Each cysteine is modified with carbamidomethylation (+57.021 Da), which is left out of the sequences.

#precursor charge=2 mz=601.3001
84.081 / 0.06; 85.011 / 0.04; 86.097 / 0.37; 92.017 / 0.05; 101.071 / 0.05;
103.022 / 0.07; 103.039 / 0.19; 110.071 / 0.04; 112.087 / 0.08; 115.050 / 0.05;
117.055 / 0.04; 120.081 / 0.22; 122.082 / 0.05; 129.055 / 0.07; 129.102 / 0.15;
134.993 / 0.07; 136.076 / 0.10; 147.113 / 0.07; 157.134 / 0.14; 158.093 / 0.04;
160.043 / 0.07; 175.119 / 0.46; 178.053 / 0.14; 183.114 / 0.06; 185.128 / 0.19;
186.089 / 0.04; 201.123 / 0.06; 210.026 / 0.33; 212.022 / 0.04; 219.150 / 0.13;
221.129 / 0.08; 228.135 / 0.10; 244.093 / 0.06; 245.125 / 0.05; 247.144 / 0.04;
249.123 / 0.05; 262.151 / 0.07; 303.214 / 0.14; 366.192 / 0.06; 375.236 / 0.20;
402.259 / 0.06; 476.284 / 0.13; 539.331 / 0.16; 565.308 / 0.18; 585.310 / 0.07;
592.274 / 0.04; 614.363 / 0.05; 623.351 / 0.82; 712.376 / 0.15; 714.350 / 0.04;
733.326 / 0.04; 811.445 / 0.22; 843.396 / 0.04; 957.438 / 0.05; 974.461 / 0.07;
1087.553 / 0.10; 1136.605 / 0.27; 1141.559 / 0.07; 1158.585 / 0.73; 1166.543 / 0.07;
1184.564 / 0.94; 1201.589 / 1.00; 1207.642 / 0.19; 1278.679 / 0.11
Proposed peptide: (+43.01)-ALNEEAEARR (favoured, 70%)
Precursor neutral mass: 1200.586 Da
Assigned peaks:
84.081 / 0.06 ?; 85.011 / 0.04 ?; 86.097 / 0.37 L/I immonium; 92.017 / 0.05 ?; 101.071 / 0.05 ?;
103.022 / 0.07 ?; 103.039 / 0.19 ?; 110.071 / 0.04 ?; 112.087 / 0.08 R-NH3 immonium; 115.050 / 0.05 b(1)+;
117.055 / 0.04 ?; 120.081 / 0.22 ?; 122.082 / 0.05 ?; 129.055 / 0.07 ?; 129.102 / 0.15 ?;
134.993 / 0.07 ?; 136.076 / 0.10 ?; 147.113 / 0.07 ?; 157.134 / 0.14 ?; 158.093 / 0.04 y(1)-NH3+;
160.043 / 0.07 ?; 175.119 / 0.46 y(1)+; 178.053 / 0.14 ?; 183.114 / 0.06 ?; 185.128 / 0.19 ?;
186.089 / 0.04 ?; 201.123 / 0.06 ?; 210.026 / 0.33 ?; 212.022 / 0.04 ?; 219.150 / 0.13 ?;
221.129 / 0.08 ?; 228.135 / 0.10 b(2)+; 244.093 / 0.06 ?; 245.125 / 0.05 ?; 247.144 / 0.04 ?;
249.123 / 0.05 ?; 262.151 / 0.07 ?; 303.214 / 0.14 ?; 366.192 / 0.06 y(6)++; 375.236 / 0.20 ?;
402.259 / 0.06 y(3)+; 476.284 / 0.13 ?; 539.331 / 0.16 ?; 565.308 / 0.18 ?; 585.310 / 0.07 y(5)-NH3+;
592.274 / 0.04 ?; 614.363 / 0.05 ?; 623.351 / 0.82 ?; 712.376 / 0.15 ?; 714.350 / 0.04 y(6)-NH3+;
733.326 / 0.04 ?; 811.445 / 0.22 ?; 843.396 / 0.04 y(7)-NH3+; 957.438 / 0.05 y(8)-NH3+; 974.461 / 0.07 y(8)+;
1087.553 / 0.10 y(9)+; 1136.605 / 0.27 ?; 1141.559 / 0.07 ?; 1158.585 / 0.73 ?; 1166.543 / 0.07 ?;
1184.564 / 0.94 ?; 1201.589 / 1.00 prec+; 1207.642 / 0.19 ?; 1278.679 / 0.11 ?

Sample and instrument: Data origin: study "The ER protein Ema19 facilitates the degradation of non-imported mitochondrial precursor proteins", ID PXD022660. The study covers Chlamydomonas reinhardtii and Saccharomyces cerevisiae. Yeast grown in full glucose medium, glass-bead lysis, GFP-Trap pull-down, on-bead trypsin digest, C18 stage tips; 30 cm C18 column, 90 min gradient, Q Exactive HF, data-dependent top15 HCD. Recorded for this sample: material: cell lysate; medium: full medium with 2% glucose; extract: GFP-Trap co-immunoprecipitation, on-bead tryptic digest. The protease used was trypsin. Tandem mass spectra were obtained on Q Exactive HF. The software merged each recognised isotope cluster into one peak at charge 1.